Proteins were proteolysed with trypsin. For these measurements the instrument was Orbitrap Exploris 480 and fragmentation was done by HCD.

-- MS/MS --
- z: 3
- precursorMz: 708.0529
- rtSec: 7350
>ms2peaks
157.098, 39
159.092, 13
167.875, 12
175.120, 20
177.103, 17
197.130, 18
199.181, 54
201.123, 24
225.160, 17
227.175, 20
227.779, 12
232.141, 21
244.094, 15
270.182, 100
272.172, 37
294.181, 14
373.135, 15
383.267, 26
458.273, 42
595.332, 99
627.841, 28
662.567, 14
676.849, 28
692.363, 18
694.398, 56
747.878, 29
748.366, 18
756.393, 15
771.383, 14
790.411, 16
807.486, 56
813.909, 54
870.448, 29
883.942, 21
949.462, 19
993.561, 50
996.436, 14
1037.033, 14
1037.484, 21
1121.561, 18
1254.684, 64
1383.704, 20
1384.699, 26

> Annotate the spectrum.
175.120 = y1 +R, 272.172 = y2 +P, 458.273 = y4 +SV, 595.332 = y5 +H, 694.398 = y6 +V, 807.486 = y7 +L, 993.561 = y8 +W, 1254.684 = y11 +GGF, 627.841 = y11^2+, 692.363 = y12^2+ +E, 756.393 = y13^2+ +Q, 813.909 = y14^2+ +D, 870.448 = y15^2+ +L, 157.098 = b2 +GV, 270.182 = b3 +L, 383.267 = b4 +L, 747.878 = y13-NH3^2+, 197.130 = int VP, 199.181 = int LL-CO, 227.175 = int LL, 244.094 = int DQ, 373.135 = int DQE, 159.092 = W immonium

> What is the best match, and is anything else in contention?
GVLLLDQEGGFWLVHSVPR (prob. 99%)

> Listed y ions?
y1, y2, y4, y5, y6, y7, y8, y11, y12, y13, y14 and y15.